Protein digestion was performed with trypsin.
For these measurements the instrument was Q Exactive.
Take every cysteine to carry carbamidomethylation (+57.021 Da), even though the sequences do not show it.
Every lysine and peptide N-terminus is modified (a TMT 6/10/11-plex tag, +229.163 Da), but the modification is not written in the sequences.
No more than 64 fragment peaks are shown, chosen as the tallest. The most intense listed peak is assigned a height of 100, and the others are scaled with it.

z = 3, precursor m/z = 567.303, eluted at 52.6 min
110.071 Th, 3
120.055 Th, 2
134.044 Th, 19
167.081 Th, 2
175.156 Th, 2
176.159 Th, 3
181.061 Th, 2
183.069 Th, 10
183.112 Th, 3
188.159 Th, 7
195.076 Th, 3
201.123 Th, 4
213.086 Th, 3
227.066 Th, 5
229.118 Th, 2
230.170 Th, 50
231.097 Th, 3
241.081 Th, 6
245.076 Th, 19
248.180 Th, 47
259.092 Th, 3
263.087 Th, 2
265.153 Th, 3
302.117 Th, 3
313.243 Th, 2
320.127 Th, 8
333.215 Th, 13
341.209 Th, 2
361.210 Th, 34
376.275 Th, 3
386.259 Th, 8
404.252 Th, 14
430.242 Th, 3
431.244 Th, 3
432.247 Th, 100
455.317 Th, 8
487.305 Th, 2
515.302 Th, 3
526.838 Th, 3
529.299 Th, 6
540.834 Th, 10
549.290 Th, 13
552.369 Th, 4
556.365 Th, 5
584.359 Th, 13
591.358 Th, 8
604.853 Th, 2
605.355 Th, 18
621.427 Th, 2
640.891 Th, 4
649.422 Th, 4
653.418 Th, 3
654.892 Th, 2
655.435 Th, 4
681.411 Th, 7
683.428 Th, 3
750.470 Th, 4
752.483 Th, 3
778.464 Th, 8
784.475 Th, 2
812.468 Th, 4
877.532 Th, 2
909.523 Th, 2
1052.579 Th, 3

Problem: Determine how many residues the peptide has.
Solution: It has 11 residues.

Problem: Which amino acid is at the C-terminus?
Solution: Aspartate, D.

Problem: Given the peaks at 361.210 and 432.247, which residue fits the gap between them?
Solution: The gap equals 71.037 and corresponds to alanine (A), which has a residue mass of 71.037.

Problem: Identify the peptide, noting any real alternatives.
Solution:
* MAPPPKEVEED (confidence 99%)

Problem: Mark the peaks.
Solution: 134.044 y1; 201.123 EV-CO internal; 229.118 EV internal; 230.170 intact tag; 231.097 EE-CO internal; 241.081 EE-H2O internal; 245.076 y2-H2O; 259.092 EE internal; 263.087 y2; 333.215 a1; 361.210 b1; 404.252 a2; 432.247 b2; 455.317 PK internal; 487.305 KE internal; 529.299 b3; 540.834 b6^2; 552.369 PPK internal; 584.359 PKE internal; 605.355 b7^2; 649.422 PPPK internal; 654.892 b8^2; 681.411 PPKE internal; 683.428 PKEV internal; 778.464 PPPKE internal; 812.468 PKEVE internal; 877.532 PPPKEV internal; 909.523 PPKEVE internal

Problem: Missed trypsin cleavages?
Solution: 1, namely after K6.